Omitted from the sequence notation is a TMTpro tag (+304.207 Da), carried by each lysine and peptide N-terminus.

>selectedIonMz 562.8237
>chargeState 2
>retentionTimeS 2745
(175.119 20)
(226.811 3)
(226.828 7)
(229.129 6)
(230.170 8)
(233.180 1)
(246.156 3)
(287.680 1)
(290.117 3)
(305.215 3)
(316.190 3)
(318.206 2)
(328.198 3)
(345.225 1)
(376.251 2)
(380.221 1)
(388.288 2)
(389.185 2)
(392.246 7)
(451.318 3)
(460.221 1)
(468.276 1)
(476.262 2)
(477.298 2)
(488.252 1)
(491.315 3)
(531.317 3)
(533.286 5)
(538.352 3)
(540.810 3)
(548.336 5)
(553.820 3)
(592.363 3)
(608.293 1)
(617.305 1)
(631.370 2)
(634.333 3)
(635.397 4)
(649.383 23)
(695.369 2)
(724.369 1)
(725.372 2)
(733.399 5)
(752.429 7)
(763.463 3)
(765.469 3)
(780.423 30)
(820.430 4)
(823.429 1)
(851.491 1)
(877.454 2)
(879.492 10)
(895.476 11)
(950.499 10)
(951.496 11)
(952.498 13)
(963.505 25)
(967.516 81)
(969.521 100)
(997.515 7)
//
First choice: SVTGMVAR
Reliability: 0.99
Elemental formula: C41[13C]7H86N12[15N]2O14S; Mass error: -1.4 ppm; Intensity explained: 30%; Bonds covered: 7 of 7; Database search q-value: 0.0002; Order not shown by the fragments: none
Annotation:
m/z 175.12: y1
m/z 229.13: y2-NH3
m/z 246.16: y2
m/z 290.12: internal-TGM
m/z 305.22: tag ion
m/z 328.20: y3-NH3
m/z 345.23: y3
m/z 389.19: internal-VTGM
m/z 392.25: b1
m/z 476.26: y4
m/z 491.32: b2
m/z 533.29: y5
m/z 553.82: prec-H2O++
m/z 592.36: b3
m/z 617.31: y6-NH3
m/z 631.37: b4-H2O
m/z 634.33: y6
m/z 649.38: b4
m/z 733.40: y7
m/z 752.43: a5
m/z 780.42: b5
m/z 851.49: a6
m/z 879.49: b6

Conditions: The peptides come from proteins digested with trypsin. Instrument | Orbitrap Fusion Lumos.